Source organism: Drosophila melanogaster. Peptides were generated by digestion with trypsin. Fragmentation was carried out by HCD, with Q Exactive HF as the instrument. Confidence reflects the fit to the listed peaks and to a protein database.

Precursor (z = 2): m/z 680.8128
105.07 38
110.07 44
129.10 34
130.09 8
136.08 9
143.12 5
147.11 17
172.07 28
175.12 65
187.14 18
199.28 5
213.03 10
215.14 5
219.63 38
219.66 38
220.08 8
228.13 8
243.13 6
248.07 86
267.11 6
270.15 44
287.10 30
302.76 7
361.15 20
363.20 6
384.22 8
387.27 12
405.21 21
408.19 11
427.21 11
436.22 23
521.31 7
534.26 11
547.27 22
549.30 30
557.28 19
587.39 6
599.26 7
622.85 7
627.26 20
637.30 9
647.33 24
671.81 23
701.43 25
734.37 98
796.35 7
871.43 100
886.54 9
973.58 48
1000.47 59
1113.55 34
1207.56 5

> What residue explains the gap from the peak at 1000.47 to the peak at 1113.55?
The distance between the peaks is 113.08, which fits the residue mass of leucine or isoleucine (L/I), 113.08.

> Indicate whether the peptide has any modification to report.
Yes, namely carbamidomethylation on C2.

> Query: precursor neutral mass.
Result 1359.611 Da; calc: (m/z − 1.00728) × 2.

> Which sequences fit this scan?
SC(+57.02)LEHSLETER
Reliability: 99%

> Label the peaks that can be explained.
{"immonium H": 110.07, "y1": 175.12, "internal-LE-CO": 215.14, "a2": 220.08, "internal-LE": 243.13, "b2": 248.07, "internal-EH": 267.11, "b3": 361.15, "y3": 405.21, "y7-H2O^2+": 427.21, "y7^2+": 436.22, "y4": 534.26, "y9^2+": 557.28, "a5": 599.26, "b5": 627.26, "y10^2+": 637.30, "y5": 647.33, "p-H2O^2+": 671.81, "y6": 734.37, "y7": 871.43, "y8": 1000.47, "y9": 1113.55}

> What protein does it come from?
Protein arginine methyltransferase NDUFAF7 homolog, mitochondrial (CG17726, Q9VGR2), residues 281 to 291.

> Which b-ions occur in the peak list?
b2, b3 and b5.

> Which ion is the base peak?
The peak at m/z 871.43 belongs to y7, i.e. the last 7 residues (HSLETER), charge 1+.